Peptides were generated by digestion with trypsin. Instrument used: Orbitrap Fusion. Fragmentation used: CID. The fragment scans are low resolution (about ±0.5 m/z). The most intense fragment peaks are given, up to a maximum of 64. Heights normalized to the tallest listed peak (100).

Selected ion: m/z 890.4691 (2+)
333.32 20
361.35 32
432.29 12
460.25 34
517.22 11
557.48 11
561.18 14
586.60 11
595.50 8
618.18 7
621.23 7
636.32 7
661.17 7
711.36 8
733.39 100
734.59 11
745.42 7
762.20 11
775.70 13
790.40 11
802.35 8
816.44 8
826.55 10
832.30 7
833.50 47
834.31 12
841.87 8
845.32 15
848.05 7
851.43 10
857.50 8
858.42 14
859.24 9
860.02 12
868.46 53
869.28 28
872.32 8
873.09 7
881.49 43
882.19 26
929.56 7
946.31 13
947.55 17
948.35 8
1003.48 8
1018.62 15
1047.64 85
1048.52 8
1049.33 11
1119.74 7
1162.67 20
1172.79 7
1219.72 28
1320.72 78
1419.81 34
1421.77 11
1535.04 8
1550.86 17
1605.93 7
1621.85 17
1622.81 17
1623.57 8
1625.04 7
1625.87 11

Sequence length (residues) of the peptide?
15 residues long.

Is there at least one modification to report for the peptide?
Yes. Present: a TMT 6/10/11-plex tag on the N-terminus and carbamidomethylation on C11.

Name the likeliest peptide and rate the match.
(tmt)-MVTGDTIATAC(cam)AIAR
Chance of being right: 99%

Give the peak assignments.
a1	333.32
b1	361.35
a2	432.29
b2	460.25
y13(2+)	661.17
b5	733.39
b5 iso1	734.59
y7-17	745.42
y8	833.50
y8 iso1	834.31
p-18(2+)	881.49
b7	947.55
b7 iso1	948.35
b8	1018.62
y10	1047.64
y10 iso1	1048.52
b9	1119.74
y11	1162.67
b10-18	1172.79
y12	1219.72
y13	1320.72
y14	1419.81
b12	1421.77
b14	1605.93

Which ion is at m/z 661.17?
That peak, m/z 661.17, is y13(2+): the last 13 residues (TGDTIATACAIAR), charge 2+.